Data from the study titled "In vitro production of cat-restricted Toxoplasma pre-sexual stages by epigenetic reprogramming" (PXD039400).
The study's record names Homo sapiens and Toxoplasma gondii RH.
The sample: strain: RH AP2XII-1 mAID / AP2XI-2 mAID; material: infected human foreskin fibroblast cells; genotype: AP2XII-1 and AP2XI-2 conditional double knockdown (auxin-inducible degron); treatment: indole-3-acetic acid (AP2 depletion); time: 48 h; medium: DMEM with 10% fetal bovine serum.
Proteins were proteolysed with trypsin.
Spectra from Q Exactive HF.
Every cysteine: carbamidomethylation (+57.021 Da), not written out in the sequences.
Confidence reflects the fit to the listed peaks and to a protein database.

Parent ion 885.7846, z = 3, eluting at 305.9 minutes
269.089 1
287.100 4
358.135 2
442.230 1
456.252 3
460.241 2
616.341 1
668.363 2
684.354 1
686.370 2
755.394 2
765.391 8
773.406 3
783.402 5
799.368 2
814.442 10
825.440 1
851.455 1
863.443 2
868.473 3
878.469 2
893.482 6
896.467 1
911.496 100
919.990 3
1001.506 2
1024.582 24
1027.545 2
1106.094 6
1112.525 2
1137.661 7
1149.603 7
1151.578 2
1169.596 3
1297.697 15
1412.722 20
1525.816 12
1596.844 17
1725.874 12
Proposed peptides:
1) DGNASGTTLLEALDCILPPTRPTDK, firm
Mods: only the fixed ones | Error: +3.7 ppm | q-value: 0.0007 | Precursor neutral mass: 2654.332 Da | Stretches of unproven order: D1-N3, G6-L9, P19-T20, P22-K25
Ion assignments:
- b3-H2O, 269.09
- b3, 287.10
- b4, 358.14
- y4-H2O, 442.23
- y8++, 456.25
- y4, 460.24
- y5, 616.34
- b9-H2O, 799.37
- y7, 814.44
- y15++, 863.44
- y8-H2O, 893.48
- y8, 911.50
- y16++, 919.99
- y9, 1024.58
- y20++, 1106.09
- b12-H2O, 1112.53
- y10, 1137.66
- y21++, 1149.60
- y11, 1297.70
- y12, 1412.72
- y13, 1525.82
- y14, 1596.84
- y15, 1725.87